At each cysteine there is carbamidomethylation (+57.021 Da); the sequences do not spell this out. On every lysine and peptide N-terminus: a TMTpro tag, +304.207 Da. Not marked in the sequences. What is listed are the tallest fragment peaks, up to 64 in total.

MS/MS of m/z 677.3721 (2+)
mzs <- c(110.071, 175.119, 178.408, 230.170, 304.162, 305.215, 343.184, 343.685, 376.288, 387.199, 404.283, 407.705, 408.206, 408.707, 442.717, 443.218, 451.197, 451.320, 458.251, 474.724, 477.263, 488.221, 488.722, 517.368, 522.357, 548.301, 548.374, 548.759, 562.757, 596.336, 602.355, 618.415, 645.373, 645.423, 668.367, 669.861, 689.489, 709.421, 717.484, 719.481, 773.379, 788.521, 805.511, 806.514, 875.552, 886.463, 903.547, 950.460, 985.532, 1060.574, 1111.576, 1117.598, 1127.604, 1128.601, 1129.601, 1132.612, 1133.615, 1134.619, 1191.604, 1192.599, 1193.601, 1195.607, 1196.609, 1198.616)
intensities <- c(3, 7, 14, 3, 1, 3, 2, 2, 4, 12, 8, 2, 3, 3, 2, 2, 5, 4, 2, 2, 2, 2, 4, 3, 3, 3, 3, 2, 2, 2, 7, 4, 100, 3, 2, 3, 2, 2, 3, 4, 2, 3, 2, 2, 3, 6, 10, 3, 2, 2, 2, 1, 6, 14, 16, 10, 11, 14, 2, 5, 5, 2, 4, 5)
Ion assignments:
ion	m/z
y1 +R	175.12
y2 +E	304.16
y3 +M(ox)	451.20
y8	950.46
b1 +V	404.28
b2 +L	517.37
b3 +T	618.42
b4 +V	717.48
b5 +A	788.52
b6 +D	903.55
y3-CH4SO	387.20
y7-CH4SO	773.38
y8-CH4SO	886.46
a1	376.29
a4	689.49
a6	875.55
p-CH4SO(2+)	645.37
p-H2O(2+)	668.37
tag ion	305.22
Best candidate: VLTVADM(ox)ER
Certainty: strong, 90%
Alternatives: none
Monoisotopic mass: 1352.7294 Da | Error: +0.2 ppm | Matched intensity: 49% | Bond coverage: 8 of 8 | Species: Homo sapiens | Precursor neutral mass: 1352.730 Da | Peptide ends: one end was not made by the enzyme | Stretches of unproven order: none

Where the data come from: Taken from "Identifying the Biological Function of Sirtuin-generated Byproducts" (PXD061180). Organism: Homo sapiens. The study asks whether O-acetyl-ADP-ribose, a byproduct of sirtuin deacetylation, and related metabolites bind proteins. HCT116 cell lysates were treated with water or each metabolite, heated over a temperature gradient, and the soluble proteome was quantified in one TMTpro multiplex using a proteome integral solubility (PISA) assay. The runs are basic reversed-phase fractions of that single multiplex. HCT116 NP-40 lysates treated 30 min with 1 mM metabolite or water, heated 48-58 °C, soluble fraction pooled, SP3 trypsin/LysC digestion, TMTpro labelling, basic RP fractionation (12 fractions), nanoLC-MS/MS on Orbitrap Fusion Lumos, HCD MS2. Recorded for this sample: strain: HCT116; material: cell lysate; extract: soluble fraction after 48-58 °C heat gradient; multiplexed treatments: water control, O-acetyl-ADP-ribose, ADP-ribose, nicotinamide, NAD, AMP (1 mM each). The protease used was trypsin. The measurements used Orbitrap Fusion Lumos as the mass spectrometer and HCD for fragmentation.